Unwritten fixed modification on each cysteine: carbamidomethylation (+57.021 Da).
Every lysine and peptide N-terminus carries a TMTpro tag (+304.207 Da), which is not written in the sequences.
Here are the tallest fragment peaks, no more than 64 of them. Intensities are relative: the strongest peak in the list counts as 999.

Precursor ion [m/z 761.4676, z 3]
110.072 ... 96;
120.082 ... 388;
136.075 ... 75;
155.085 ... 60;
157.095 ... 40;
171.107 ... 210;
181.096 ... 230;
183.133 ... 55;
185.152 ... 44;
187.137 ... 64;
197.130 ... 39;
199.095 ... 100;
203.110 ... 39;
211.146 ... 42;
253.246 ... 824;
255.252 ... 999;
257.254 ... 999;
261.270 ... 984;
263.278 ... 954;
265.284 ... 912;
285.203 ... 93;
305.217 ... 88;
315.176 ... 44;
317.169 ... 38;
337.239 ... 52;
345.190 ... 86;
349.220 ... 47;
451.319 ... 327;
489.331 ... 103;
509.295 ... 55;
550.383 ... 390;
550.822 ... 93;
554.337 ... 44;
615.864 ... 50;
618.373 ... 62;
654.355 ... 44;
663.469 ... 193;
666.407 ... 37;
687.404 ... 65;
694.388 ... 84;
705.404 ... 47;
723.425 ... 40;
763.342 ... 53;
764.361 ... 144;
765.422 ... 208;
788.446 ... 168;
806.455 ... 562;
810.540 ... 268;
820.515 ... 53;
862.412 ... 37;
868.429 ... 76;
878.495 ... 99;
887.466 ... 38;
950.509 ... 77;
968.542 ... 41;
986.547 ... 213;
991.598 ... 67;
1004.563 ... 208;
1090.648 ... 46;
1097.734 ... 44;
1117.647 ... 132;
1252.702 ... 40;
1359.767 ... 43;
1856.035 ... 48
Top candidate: AIESTPTLIELFLVK (99%)
Modified residues: only the fixed ones
Monoisotopic mass: 2281.3794 Da
Precursor error: +0.7 ppm
Intensity explained: 27%
Bonds covered: 11 of 14
Order not shown by the fragments: A1-I2, P6-T7, I9-E10
Matched peaks:
mz,ion
120.082,F immonium
451.319,y1
489.331,b2
550.383,y2
618.373,b3
663.469,y3
687.404,b4-18
705.404,b4
788.446,b5-18
806.455,b5
810.540,y4
986.547,b7-18
1004.563,b7
1117.647,b8
1359.767,b10

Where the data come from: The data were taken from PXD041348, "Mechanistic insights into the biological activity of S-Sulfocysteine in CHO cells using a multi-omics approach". The origin of the sample is Cricetulus griseus. Sample details: run type: fraction series; strain: CHO-K1 GS; material: cells; extract: tryptic peptides, high pH reversed-phase fraction; fraction: fraction 4. Digestion enzyme: trypsin. The experiment used timsTOF Pro as its mass spectrometer.